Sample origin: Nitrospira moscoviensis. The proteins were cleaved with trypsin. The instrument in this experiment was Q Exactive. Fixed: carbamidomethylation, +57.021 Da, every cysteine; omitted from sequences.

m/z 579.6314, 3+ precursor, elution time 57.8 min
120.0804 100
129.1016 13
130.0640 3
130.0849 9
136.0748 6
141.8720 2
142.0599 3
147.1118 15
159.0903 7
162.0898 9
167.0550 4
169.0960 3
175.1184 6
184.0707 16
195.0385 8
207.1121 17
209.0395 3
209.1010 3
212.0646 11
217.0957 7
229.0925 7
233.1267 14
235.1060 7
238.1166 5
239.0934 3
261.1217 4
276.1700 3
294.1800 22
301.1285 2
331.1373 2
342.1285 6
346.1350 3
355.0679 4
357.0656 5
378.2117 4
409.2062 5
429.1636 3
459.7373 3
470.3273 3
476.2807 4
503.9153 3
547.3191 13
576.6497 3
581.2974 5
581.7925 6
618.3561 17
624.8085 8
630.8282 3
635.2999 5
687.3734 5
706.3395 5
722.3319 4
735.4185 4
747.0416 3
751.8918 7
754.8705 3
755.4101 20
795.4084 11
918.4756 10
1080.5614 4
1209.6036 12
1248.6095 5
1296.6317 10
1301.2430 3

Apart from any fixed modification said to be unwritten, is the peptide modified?
The answer is no.

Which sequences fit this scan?
FSELTRPIASPEDFK 99%

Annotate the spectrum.
ion	m/z
y1	147.1118
y2	294.1800
y3	409.2062
y5	635.2999
y6	722.3319
y11 2+	630.8282
y12 2+	687.3734
y13 2+	751.8918
y14 2+	795.4084
b2	235.1060
y1-H2O	129.1016
y1-NH3	130.0849
y2-H2O	276.1700
b2-H2O	217.0957
b3-H2O	346.1350
a2	207.1121
int(PED)	342.1285
F immonium	120.0804
Probable co-eluting peptide: NNPYSGWYHAATTVR/3 at m/z 579.61, with y1 175.1184, b2 229.0925, y4 476.2807, y5 547.3191, y6 618.3561, y7 755.4101, y8 918.4756, y11 1248.6095